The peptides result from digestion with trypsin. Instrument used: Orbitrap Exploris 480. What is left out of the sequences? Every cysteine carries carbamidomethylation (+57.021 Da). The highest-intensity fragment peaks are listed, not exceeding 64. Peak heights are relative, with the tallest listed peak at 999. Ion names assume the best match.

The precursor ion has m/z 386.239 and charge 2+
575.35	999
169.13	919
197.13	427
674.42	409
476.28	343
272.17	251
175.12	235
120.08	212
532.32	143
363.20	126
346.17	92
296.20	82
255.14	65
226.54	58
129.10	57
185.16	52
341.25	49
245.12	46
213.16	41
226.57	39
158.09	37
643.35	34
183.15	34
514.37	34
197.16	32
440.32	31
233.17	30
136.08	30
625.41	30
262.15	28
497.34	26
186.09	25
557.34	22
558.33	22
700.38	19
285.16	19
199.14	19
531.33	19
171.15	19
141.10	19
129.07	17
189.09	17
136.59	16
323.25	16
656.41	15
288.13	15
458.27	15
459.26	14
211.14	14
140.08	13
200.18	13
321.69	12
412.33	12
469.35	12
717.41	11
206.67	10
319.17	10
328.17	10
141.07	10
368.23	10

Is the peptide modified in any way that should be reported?
The answer is no.

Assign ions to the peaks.
y1-17 at 158.09, a2 at 169.13, internal VV-28 at 171.15, y1 at 175.12, internal VI-28 at 185.16, internal TS at 189.09, b2 at 197.13, internal VV at 199.14, internal VI at 213.16, y2-17 at 245.12, y2 at 262.15, b3 at 296.20, y3-17 at 346.17, y3 at 363.20, y4-18 at 458.27, y4-17 at 459.26, y4 at 476.28, y5-18 at 557.34, y5 at 575.35, y6-18 at 656.41, y6 at 674.42

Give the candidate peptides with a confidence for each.
1. PVVITSR	very strong

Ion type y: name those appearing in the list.
y1, y2, y3, y4, y5 and y6.

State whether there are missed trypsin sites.
Missed cleavages: none.

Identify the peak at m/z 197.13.
The identity of the m/z 197.13 peak is b2: the first 2 residues (PV), charge 1+.